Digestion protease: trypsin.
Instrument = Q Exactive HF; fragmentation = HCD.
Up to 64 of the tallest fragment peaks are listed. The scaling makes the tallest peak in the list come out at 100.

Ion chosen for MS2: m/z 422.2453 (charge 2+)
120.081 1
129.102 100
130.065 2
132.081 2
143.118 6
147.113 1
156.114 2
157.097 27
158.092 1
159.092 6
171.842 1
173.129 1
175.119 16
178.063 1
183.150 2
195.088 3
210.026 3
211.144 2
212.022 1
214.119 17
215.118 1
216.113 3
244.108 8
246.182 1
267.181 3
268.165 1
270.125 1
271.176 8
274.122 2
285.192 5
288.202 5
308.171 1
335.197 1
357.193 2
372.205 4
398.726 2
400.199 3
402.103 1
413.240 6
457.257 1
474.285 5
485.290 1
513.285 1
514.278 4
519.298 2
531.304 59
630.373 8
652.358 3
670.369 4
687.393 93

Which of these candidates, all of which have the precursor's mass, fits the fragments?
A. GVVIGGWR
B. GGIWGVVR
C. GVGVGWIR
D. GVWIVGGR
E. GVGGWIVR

The peptide is GVGVGWIR (C).

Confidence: 99%
Peaks accounted for: a2 (129.102), b2 (157.097), y1-NH3 (158.092), Imm-W (159.092), y1 (175.119), b3 (214.119), int(GW-CO) (216.113), int(GW) (244.108), y2-NH3 (271.176), y2 (288.202), int(GWI) (357.193), int(GVGW) (400.199), p-H2O++ (413.240), y3-NH3 (457.257), y3 (474.285), y4-NH3 (514.278), y4 (531.304), y5 (630.373), y6-NH3 (670.369), y6 (687.393)